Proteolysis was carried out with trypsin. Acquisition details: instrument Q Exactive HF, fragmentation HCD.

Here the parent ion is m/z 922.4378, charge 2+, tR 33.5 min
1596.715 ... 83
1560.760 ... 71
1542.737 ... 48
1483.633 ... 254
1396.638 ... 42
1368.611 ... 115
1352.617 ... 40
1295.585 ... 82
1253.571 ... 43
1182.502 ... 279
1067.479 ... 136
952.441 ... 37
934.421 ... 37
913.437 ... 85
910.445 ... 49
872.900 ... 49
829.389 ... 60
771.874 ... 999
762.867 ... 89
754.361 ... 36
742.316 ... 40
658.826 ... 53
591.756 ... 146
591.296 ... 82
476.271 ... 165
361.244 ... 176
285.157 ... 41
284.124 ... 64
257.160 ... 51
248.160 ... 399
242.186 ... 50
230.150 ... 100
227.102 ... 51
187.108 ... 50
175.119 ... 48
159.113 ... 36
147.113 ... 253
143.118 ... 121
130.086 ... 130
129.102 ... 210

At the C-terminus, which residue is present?
Lysine, i.e. K.

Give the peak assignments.
147.113 (y1), 248.160 (y2), 361.244 (y3), 476.271 (y4), 591.296 (y5), 910.445 (y8), 658.826 (y11++), 1542.737 (y13), 771.874 (y13++), 829.389 (y14++), 872.900 (y15++), 187.108 (b2), 934.421 (b8), 1253.571 (b11), 1368.611 (b12), 1483.633 (b13), 742.316 (b13++), 1596.715 (b14), 129.102 (y1-H2O), 130.086 (y1-NH3), 230.150 (y2-H2O), 762.867 (y13-H2O++), 284.124 (b3-H2O), 159.113 (a2), 913.437 (precursor-H2O++), 227.102 (internal PE)

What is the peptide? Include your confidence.
VSDPESYRGYVDDLTK
Match confidence: almost certain, 99%

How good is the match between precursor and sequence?
The calculated m/z comes out at 922.4391, for an error of -1.4 ppm.

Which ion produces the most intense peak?
m/z 771.874 is labelled y13++, which refers to the last 13 residues (PESYRGYVDDLTK), charge 2+.